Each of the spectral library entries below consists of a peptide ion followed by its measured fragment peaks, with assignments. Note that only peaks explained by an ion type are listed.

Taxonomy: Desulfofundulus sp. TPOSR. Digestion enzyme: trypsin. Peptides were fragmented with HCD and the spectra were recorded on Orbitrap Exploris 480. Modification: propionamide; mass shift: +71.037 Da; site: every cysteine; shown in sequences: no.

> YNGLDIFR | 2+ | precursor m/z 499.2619
[120.081,28] [imm F]
[136.076,999] [imm Y]
[175.120,102] [y1]
[250.121,45] [a2]
[261.088,102] [b2-17]
[278.115,149] [b2]
[305.164,65] [y2-17]
[322.189,90] [y2]
[335.137,55] [b3]
[435.274,223] [y3]
[550.300,515] [y4]
[663.383,87] [y5]
[720.408,713] [y6]
[817.426,187] [y7-17]
[834.449,367] [y7]
P(correct): 99%

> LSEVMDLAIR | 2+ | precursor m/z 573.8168
[102.055,49] [imm E]
[158.093,124] [y1-17]
[173.129,73] [a2]
[175.120,507] [y1]
[183.113,62] [b2-18]
[201.125,83] [b2]
[217.082,52] [int SE]
[271.178,221] [y2-17]
[288.205,999] [y2]
[312.157,67] [b3-18]
[472.323,67] [y4]
[587.355,111] [y5]
[718.398,252] [y6]
[817.469,169] [y7]
[946.501,125] [y8]
[1033.542,162] [y9]
P(correct): 99%